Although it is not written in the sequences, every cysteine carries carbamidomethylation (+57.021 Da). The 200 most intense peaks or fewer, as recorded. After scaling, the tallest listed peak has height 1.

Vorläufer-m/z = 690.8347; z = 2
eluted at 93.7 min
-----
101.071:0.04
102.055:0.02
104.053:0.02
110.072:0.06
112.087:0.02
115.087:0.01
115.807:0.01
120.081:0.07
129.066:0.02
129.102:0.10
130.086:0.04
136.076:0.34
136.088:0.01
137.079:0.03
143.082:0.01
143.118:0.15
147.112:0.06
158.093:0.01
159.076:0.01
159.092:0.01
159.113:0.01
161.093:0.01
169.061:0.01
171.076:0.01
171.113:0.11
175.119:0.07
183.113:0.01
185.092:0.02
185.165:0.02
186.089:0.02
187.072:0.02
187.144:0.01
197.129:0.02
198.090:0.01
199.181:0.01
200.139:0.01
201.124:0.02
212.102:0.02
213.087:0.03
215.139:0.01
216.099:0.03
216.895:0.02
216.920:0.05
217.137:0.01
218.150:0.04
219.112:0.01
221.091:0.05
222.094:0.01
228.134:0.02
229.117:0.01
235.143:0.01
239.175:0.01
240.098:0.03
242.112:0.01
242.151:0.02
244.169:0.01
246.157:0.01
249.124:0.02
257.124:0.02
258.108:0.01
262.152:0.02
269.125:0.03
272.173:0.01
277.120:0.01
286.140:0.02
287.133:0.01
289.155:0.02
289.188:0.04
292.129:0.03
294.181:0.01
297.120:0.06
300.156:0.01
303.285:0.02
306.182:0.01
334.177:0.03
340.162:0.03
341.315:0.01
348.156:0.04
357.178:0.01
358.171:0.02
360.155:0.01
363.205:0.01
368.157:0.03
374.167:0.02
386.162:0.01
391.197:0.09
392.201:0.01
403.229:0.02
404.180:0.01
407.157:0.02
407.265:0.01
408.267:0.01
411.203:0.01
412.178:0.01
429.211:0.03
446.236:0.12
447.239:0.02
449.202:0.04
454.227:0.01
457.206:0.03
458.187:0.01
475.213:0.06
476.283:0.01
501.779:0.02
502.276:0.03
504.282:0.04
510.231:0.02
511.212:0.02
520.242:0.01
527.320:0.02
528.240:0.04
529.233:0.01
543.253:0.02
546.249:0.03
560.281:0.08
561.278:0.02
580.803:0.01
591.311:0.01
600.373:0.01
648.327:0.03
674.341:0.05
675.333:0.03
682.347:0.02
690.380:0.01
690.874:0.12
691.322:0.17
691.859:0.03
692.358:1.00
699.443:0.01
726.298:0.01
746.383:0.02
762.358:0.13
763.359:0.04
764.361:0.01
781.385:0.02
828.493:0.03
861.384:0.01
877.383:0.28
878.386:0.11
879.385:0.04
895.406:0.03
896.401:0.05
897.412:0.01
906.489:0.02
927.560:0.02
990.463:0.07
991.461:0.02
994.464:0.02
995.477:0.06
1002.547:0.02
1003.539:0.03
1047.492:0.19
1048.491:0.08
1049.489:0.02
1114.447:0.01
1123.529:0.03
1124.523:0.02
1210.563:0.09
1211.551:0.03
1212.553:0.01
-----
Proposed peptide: AVYGIDAMNPSSR
How sure: 0.99
Modifications: none | Theoretical neutral mass: 1379.6503 Da | Matched intensity: 40% | Backbone bonds with an ion: 9 of 12 | Source protein: Eukaryotic translation initiation factor 3 subunit J (EIF3J, O75822) | Protein positions: 141-153 | Organism: Homo sapiens | Neutral mass: 1379.655 Da | Stretches of unproven order: A1-V2, A7-M8, P10-S11
Identified fragments: 175.119 y1; 262.152 y2; 446.236 y4; 560.281 y5; 762.358 y7; 877.383 y8; 990.463 y9; 1047.492 y10; 1210.563 y11; 171.113 b2; 334.177 b3; 391.197 b4; 504.282 b5; 158.093 y1-NH3; 429.211 y4-NH3; 543.253 y5-NH3; 143.118 a2; 306.182 a3; 363.205 a4; 476.283 a5; 159.076 internal-DA-CO; 185.092 internal-PS; 187.072 internal-DA; 201.124 internal-ID-CO; 212.102 internal-NP; 221.091 internal-YG; 229.117 internal-ID; 286.140 internal-GID; 300.156 internal-IDA; 357.178 internal-GIDA; 449.202 internal-YGID; 104.053 M immonium; 112.087 R-NH3 immonium; 136.076 Y immonium; 137.079 Y immonium 13C; 222.094 internal-YG 13C; 392.201 b4 13C; 447.239 y4 13C; 763.359 y7 13C; 764.361 y7 13C2; 878.386 y8 13C; 879.385 y8 13C2; 991.461 y9 13C; 1048.491 y10 13C; 1049.489 y10 13C2

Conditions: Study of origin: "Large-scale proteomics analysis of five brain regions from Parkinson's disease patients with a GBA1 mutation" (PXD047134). Source organism: Homo sapiens. Enzyme: trypsin. The instrument in this experiment was Q Exactive HF; ions were fragmented by HCD.